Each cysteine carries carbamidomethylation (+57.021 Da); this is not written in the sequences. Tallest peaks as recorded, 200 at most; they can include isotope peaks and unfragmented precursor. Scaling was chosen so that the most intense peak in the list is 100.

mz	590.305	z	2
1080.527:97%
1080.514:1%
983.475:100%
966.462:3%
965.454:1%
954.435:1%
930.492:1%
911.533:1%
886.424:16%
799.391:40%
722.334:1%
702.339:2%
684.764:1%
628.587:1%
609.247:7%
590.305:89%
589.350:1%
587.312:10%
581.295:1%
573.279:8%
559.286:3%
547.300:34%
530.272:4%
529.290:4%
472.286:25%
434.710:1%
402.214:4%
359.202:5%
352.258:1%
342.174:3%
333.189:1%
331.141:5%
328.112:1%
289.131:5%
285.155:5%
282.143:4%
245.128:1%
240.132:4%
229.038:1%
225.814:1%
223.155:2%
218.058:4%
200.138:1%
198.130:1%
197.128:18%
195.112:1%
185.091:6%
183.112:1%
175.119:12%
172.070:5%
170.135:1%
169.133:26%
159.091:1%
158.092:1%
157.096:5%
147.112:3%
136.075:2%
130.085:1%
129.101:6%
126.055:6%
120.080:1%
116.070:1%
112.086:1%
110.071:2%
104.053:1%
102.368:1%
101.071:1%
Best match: VPPSPDDLPSR
Estimated confidence: very high
Mods: none
Formula: C51H82N14O18
Calculated mass: 1178.5932 Da
Matched intensity: 79%
Bonds covered: 9 of 10
Measured neutral mass: 1178.595 Da
Order taken from the database: P9-S10
Ion assignments: 175.12 is y1 | 359.20 is y3 | 472.29 is y4 | 587.31 is y5 | 702.34 is y6 | 799.39 is y7 | 886.42 is y8 | 983.48 is y9 | 1080.53 is y10 | 197.13 is b2 | 158.09 is y1-NH3 | 342.17 is y3-NH3 | 285.16 is y5-H2O^2 | 434.71 is y8-H2O^2 | 169.13 is a2 | 581.30 is precursor-H2O^2 | 590.31 is precursor^2 | 157.10 is internal PS-CO | 185.09 is internal PS | 195.11 is internal PP | 282.14 is internal PPS | 328.11 is internal PDD | 609.25 is internal PPSPDD | 112.09 is imm. R-NH3 | 170.14 is a2 M+1 | 198.13 is b2 M+1

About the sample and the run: The sample was obtained from Homo sapiens. Sample conditions: strain: peripheral blood mononuclear cells; material: whole cell lysate; extract: affinity pull-down on immobilised UNC0965 (biotinylated UNC0638). Protease used: trypsin. Note that the instrument was Q Exactive. Processing: isotope clusters collapsed and converted to charge 1; other peaks left as measured.